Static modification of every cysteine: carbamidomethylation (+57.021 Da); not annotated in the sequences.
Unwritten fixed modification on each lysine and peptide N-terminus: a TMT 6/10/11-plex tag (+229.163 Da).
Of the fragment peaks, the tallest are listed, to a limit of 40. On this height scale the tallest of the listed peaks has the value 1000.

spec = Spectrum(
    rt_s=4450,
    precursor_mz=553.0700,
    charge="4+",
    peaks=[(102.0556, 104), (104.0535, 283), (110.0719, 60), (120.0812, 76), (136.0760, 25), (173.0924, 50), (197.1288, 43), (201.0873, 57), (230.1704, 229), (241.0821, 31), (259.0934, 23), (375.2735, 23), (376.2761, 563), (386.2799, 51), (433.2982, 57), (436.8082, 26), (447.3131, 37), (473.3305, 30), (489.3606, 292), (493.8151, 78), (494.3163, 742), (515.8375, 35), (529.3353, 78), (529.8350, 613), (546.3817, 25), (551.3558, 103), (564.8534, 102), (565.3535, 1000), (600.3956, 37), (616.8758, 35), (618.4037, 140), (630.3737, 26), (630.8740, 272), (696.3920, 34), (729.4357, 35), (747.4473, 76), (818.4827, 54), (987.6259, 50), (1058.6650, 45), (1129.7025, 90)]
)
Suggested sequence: KAITDAAMMAEELK
Match probability: 99%
Modified residues: only the fixed ones; Explained intensity: 85%; Backbone bonds with an ion: 10 of 13; Stretches of unproven order: K1-I3, T4-D5
Interpreted peaks:
- 102.06: E immonium
- 104.05: M immonium
- 173.09: int AE-CO
- 201.09: int AE
- 230.17: cleaved tag
- 241.08: int EE-H2O
- 259.09: int EE
- 376.28: y1+
- 386.28: b3++
- 489.36: y2+
- 494.32: b5++
- 529.84: b6++
- 565.35: b7++
- 600.40: y3-H2O+
- 618.40: y3+
- 630.87: b8++
- 696.39: b9++
- 729.44: y4-H2O+
- 747.45: y4+
- 818.48: y5+
- 987.63: b5+
- 1058.67: b6+
- 1129.70: b7+

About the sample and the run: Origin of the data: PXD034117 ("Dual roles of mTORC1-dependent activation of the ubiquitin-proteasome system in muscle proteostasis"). The sample was taken from Mus musculus. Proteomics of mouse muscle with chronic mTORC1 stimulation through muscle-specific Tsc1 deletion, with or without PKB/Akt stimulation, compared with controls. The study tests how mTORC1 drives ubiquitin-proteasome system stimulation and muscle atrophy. Conditions of this sample: material: skeletal muscle. The proteins had been digested by trypsin. Data were collected on Q Exactive HF.